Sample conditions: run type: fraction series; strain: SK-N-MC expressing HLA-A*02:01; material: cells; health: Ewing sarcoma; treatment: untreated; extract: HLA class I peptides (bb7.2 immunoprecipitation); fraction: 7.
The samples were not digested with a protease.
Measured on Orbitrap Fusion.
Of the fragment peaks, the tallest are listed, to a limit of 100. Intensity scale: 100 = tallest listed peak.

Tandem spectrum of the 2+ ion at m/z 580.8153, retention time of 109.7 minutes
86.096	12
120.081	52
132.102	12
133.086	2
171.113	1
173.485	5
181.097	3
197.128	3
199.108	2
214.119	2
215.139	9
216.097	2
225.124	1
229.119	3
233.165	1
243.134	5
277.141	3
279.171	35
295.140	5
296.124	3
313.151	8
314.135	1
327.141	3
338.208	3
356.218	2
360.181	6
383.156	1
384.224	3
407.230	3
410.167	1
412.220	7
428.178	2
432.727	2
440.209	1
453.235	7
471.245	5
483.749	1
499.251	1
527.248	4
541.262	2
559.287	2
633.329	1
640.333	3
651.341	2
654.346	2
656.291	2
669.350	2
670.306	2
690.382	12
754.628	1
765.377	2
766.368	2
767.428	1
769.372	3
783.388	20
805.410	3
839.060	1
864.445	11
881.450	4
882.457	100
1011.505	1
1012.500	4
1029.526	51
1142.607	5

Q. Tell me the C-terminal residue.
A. L/I, leucine or isoleucine.

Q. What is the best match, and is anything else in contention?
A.
1) ELLDPTNVFI	near certain, 99%

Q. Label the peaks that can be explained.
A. 86.096 immonium L/I | 120.081 immonium F | 132.102 y1 | 171.113 int PT-CO | 181.097 int PT-H2O | 199.108 int PT | 214.119 int NV | 215.139 a2 | 216.097 int TN | 225.124 b2-H2O | 229.119 int LD | 243.134 b2 | 279.171 y2 | 295.140 int PTN-H2O | 296.124 int DPT-H2O | 313.151 int PTN | 314.135 int DPT | 338.208 b3-H2O | 356.218 b3 | 412.220 int PTNV | 428.178 int DPTN | 453.235 b4-H2O | 471.245 b4 | 559.287 int PTNVF | 651.341 b6-H2O | 669.350 b6 | 690.382 y6 | 765.377 b7-H2O | 766.368 b7-NH3 | 783.388 b7 | 805.410 y7 | 864.445 b8-H2O | 882.457 b8 | 1012.500 b9-NH3 | 1029.526 b9

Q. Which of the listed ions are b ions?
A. b2, b3, b4, b6, b7, b8 and b9.

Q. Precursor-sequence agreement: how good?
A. Error in ppm: +3.1 (calculated m/z 580.8135).

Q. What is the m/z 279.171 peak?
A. m/z 279.171 is due to y2, that is, the last 2 residues (FI), charge 1+.

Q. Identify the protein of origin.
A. Sideroflexin-4 (SFXN4, Q6P4A7), residues 48 to 57.